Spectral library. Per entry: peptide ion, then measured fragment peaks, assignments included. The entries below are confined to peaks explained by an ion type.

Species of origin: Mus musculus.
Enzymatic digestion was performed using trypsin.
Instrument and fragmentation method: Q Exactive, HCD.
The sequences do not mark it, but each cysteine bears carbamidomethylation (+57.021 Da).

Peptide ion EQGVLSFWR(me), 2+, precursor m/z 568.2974
157.097; I=3 (int. GV)
159.092; I=42 (W immonium)
172.108; I=11 (y(1)-NH3)
189.135; I=10 (y(1))
201.123; I=8 (int. LS)
235.107; I=3 (int. SF)
240.098; I=62 (b(2)-H2O)
241.081; I=11 (b(2)-NH3)
258.108; I=10 (b(2))
297.119; I=65 (b(3)-H2O)
306.160; I=3 (int. FW-CO)
315.129; I=9 (b(3))
334.154; I=4 (int. FW)
358.187; I=39 (y(2)-NH3)
375.212; I=19 (y(2))
396.188; I=10 (b(4)-H2O)
505.254; I=10 (y(3)-NH3)
522.282; I=21 (y(3))
592.292; I=4 (y(4)-NH3)
609.314; I=82 (y(4))
704.387; I=4 (y(5)-H2O)
705.376; I=8 (y(5)-NH3)
722.398; I=100 (y(5))
821.469; I=12 (y(6))
860.473; I=3 (y(7)-H2O)
861.467; I=4 (y(7)-NH3)
878.486; I=80 (y(7))
989.518; I=4 (y(8)-NH3)
Certainty: 90%